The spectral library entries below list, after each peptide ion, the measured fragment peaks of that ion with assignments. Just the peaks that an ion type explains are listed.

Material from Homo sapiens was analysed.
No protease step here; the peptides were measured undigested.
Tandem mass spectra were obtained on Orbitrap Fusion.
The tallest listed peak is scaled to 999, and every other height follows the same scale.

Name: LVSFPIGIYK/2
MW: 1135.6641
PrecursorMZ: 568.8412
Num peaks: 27
120.081 166 Imm-F
129.102 131 y_1-H2O
136.076 75 Imm-Y
147.113 62 y_1
183.149 95 int. PI-CO
185.165 811 a_2
207.113 104 int. SF-CO
211.144 62 int. PI
213.160 226 b_2
235.108 43 int. SF
268.166 224 int. PIG
282.182 85 b_3-H2O
292.166 21 y_2-H2O
300.192 51 b_3
310.177 162 y_2
332.161 55 int. SFP
345.714 35 y_6++
381.250 180 int. PIGI
423.261 57 y_3
480.282 306 y_4
516.320 59 a_5
544.314 101 b_5
593.367 64 y_5
690.419 999 y_6
837.487 168 y_7
924.520 938 y_8
1023.589 114 y_9
Est. probability: 99%

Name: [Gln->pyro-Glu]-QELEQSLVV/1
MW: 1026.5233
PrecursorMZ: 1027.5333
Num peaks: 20
198.088 201 int. QS-H2O
216.098 71 int. QS
240.098 190 int. EQ-H2O
243.134 622 int. EL
258.109 172 int. EQ
311.172 139 int. QSL-H2O
326.171 281 a_3
327.130 188 int. EQS-H2O
329.183 47 int. QSL
345.141 36 int. EQS
353.182 118 int. LEQ-H2O
354.166 999 b_3
371.192 184 int. LEQ
455.214 123 a_4
465.201 37 b_4-H2O
483.209 706 b_4
593.262 39 b_5-H2O
611.266 109 b_5
680.290 874 b_6-H2O
698.300 463 b_6
Est. probability: 99%